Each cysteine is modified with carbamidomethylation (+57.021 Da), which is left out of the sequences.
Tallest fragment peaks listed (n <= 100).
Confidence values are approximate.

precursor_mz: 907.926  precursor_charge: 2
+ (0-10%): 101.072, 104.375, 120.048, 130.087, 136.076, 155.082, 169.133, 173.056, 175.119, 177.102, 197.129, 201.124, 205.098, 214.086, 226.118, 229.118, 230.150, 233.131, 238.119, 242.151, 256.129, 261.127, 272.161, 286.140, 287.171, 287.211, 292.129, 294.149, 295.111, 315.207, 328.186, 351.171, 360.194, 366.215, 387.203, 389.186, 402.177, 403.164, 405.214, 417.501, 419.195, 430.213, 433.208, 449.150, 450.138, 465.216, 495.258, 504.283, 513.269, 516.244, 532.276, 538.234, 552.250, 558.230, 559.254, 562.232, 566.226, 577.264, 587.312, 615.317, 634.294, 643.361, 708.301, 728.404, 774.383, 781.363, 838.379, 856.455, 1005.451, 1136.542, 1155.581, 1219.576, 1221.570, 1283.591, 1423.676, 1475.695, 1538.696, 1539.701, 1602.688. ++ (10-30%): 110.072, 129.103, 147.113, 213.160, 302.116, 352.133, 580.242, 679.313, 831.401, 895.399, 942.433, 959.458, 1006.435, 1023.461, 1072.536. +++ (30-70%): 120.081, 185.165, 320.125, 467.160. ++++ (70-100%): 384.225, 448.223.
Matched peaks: 147.11 y1+, 294.15 y2+, 351.17 y3+, 448.22 y4+, 577.26 y5+, 781.36 y7+, 838.38 y8+, 895.40 y9+, 1023.46 y10+, 1136.54 y11+, 1283.59 y12+, 1602.69 y15+, 213.16 b2+, 328.19 b3+, 532.28 b5+, 679.31 b6+, 129.10 y1-H2O+, 130.09 y1-NH3+, 230.15 y2-CH4SO+, 287.17 y3-CH4SO+, 384.23 y4-CH4SO+, 430.21 y4-H2O+, 513.27 y5-CH4SO+, 559.25 y5-H2O+, 831.40 y9-CH4SO+, 1005.45 y10-H2O+, 1006.44 y10-NH3+, 1219.58 y12-CH4SO+, 1423.68 y14-CH4SO+, 1538.70 y15-CH4SO+, 615.32 b6-CH4SO+, 728.40 b7-CH4SO+, 774.38 b7-H2O+, 856.46 b8-CH4SO+, 959.46 b9-H2O+, 1221.57 b12-NH3+, 185.17 a2+, 504.28 a5+, 155.08 internal-PG, 173.06 internal-DG, 177.10 internal-GF-CO, 201.12 internal-ID-CO, 205.10 internal-GF, 229.12 internal-ID, 233.13 internal-M[+15.9949]I-CO, 242.15 internal-IQ, 261.13 internal-M[+15.9949]I, 286.14 internal-IDG, 295.11 internal-FM[+15.9949], 302.12 internal-PGM[+15.9949], 320.13 internal-DGF, 352.13 internal-GFM[+15.9949], 389.19 internal-M[+15.9949]IQ, 433.21 internal-IDGF, 465.22 internal-GFM[+15.9949]I, 467.16 internal-DGFM[+15.9949], 101.07 Q immonium, 120.08 F immonium, 1539.70 y15-CH4SO+ isotope
Best match: VIDGFM[+15.9949]IQGGGFEPGM[+15.9949]K 99%
PTMs: oxidation on M6 and oxidation on M16
Calculated monoisotopic mass: 1813.8379 Da
Explained intensity: 78%
Bond coverage: 13 of 16
Protein match: Peptidyl-prolyl cis-trans isomerase (L490_1506, A0ABR4RAL3)
Protein positions: 93-109
Taxon: Bordetella bronchiseptica

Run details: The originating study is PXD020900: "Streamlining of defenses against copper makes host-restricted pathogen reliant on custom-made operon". Organism of origin: Bordetella bronchiseptica. The sample: material: cells; medium: Stainer-Scholte medium. The proteins had been digested by trypsin. These spectra were measured on Q Exactive.